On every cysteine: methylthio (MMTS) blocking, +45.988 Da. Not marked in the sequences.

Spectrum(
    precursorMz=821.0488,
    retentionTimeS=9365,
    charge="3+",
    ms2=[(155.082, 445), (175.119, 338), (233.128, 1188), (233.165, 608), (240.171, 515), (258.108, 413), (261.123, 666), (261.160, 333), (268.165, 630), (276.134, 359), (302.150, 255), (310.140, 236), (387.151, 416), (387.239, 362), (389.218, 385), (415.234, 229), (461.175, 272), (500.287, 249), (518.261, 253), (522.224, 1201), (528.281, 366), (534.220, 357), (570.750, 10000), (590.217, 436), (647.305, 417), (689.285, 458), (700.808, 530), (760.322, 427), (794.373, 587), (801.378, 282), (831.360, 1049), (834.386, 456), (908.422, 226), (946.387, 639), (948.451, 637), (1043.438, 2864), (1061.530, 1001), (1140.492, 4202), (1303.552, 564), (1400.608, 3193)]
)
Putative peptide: LFQEEFPGIPYPPDAAVECHR
Assignment confidence: near certain, 99%
Lower-ranked matches: none close
Modified residues: only the fixed ones
Molecular formula: C112H161N27O32S2
Bond coverage: 17 of 20
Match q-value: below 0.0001
Order not shown by the fragments: L1-F2, P7-G8, C19-H20
Peak labels: 155.082 -> int PG; 175.119 -> y1; 233.128 -> int PY-CO; 233.165 -> a2; 258.108 -> int QE; 261.123 -> int PY; 261.160 -> b2; 268.165 -> int PGI; 276.134 -> int FQ; 302.150 -> int FPG; 310.140 -> int PPD; 387.151 -> int QEE; 389.218 -> b3; 415.234 -> int FPGI; 461.175 -> y3; 518.261 -> b4; 522.224 -> y9(2+); 528.281 -> int PGIPY; 534.220 -> int FQEE; 570.750 -> y10(2+); 590.217 -> y4; 647.305 -> b5; 689.285 -> y5; 700.808 -> y12(2+); 760.322 -> y6; 794.373 -> b6; 831.360 -> y7; 834.386 -> y15(2+); 946.387 -> y8; 948.451 -> b8; 1043.438 -> y9; 1061.530 -> b9; 1140.492 -> y10; 1303.552 -> y11; 1400.608 -> y12

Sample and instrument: The sample derives from Mus musculus. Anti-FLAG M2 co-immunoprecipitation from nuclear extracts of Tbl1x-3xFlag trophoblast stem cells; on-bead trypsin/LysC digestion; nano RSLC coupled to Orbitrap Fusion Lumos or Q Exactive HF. Conditions of this sample: strain: TSGFP trophoblast stem cell line; material: trophoblast stem cells; genotype: Tbl1x-3xFlag overexpression; treatment: PD0325901; dose: 3 µM; extract: anti-FLAG co-immunoprecipitation of nuclear extract, on-bead digest; method: Orbitrap Fusion Lumos. The sample was digested using trypsin. The data were collected using HCD fragmentation.